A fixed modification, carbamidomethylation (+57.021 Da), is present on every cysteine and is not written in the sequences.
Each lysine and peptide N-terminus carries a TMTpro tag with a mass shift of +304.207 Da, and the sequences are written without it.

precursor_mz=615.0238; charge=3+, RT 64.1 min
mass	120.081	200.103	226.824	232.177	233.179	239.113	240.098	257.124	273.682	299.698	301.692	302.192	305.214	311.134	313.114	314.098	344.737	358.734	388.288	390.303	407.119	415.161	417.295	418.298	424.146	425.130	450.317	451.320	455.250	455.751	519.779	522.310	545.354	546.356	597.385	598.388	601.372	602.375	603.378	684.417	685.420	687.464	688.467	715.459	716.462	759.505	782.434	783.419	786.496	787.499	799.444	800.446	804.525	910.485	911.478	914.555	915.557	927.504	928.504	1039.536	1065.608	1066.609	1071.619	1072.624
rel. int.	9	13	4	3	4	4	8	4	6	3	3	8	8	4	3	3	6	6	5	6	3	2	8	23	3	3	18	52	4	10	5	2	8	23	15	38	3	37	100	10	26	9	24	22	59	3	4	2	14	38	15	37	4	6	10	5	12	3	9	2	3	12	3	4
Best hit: LQGIAQQN[Deamidated]SFK
Match probability: 0.99
Calculated monoisotopic mass: 1842.0496 Da | Error: -0.0 ppm | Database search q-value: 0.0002 | Precursor neutral mass: 1842.050 Da | Residues whose order the peaks leave open: none
Peak identities: 603.378: b3, 716.462: b4, 451.320: y1, 598.388: y2, 787.499: b5, 800.446: y4, 685.420: y3, 688.467: a4, 546.356: b2, 418.298: b1, 200.103: int AQ, 915.557: b6, 911.478: y5-NH3, 455.751: y5-H2O++, 120.081: imm F, 928.504: y5, 305.214: intact tag, 910.485: y5-H2O, 390.303: a1, 519.779: y6-H2O++, 782.434: y4-H2O, 257.124: int QQ, 299.698: y2++, 759.505: a5, 1039.536: y6-NH3, 783.419: y4-NH3

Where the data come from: The digest was prepared with trypsin. The mass spectrometer was Orbitrap Fusion Lumos.